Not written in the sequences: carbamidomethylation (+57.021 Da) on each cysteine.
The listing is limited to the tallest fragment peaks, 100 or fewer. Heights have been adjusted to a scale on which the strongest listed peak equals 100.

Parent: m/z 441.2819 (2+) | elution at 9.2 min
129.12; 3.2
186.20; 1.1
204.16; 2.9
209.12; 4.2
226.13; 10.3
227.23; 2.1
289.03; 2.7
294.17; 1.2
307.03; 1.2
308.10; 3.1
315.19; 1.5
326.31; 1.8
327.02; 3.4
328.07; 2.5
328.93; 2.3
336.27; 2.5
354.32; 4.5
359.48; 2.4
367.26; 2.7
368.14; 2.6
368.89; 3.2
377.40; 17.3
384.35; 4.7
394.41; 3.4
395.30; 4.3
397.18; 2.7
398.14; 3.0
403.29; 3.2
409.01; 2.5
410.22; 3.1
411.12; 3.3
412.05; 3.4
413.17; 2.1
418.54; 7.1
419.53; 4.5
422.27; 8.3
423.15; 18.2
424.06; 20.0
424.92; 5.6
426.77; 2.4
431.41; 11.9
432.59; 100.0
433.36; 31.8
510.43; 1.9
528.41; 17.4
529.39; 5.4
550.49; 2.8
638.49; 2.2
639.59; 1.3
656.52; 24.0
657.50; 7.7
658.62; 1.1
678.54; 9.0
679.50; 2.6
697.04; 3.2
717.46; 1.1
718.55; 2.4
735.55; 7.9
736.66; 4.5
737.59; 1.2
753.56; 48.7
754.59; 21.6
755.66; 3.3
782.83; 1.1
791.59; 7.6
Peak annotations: 186.20 [y(2)-H2O], 204.16 [y(2)], 209.12 [b(2)-NH3], 226.13 [b(2)], 326.31 [a(3)], 336.27 [b(3)-H2O], 354.32 [b(3)], 377.40 [y(7)^2], 431.41 [y(4)], 432.59 [p-H2O^2], 528.41 [y(5)], 529.39 [y(5) isotope], 550.49 [b(5)], 638.49 [y(6)-H2O], 656.52 [y(6)], 657.50 [y(6) isotope], 678.54 [b(6)], 679.50 [b(6) isotope], 718.55 [b(7)-NH3], 735.55 [b(7)], 736.66 [b(7) isotope], 753.56 [y(7)], 754.59 [y(7) isotope]
What it could be:
  KPKPVQGK	99%
Mods: none
Formula: C40H72N12O10
Calculated mass: 880.5494 Da
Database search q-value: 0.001
Protein match: DNA-directed RNA polymerase subunit beta' (rpoC, A0AAE2JT60)
Protein positions: 355-362

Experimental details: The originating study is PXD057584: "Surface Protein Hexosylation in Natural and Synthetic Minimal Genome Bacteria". The study covers Mycoplasmoides genitalium G37 and Mycoplasma mycoides subsp. capri str. GM12. Sample conditions: strain: JCVI-Syn3A; material: membrane-enriched cell fraction; genotype: synthetic minimal genome; medium: SP4 medium with 3 mg/mL maltose; time: stationary phase; extract: trypsin/Lys-C digest, C18 cleanup. Cleaved with trypsin. Data acquired on LTQ Orbitrap Velos Pro. Fragment tolerance: 0.5 m/z.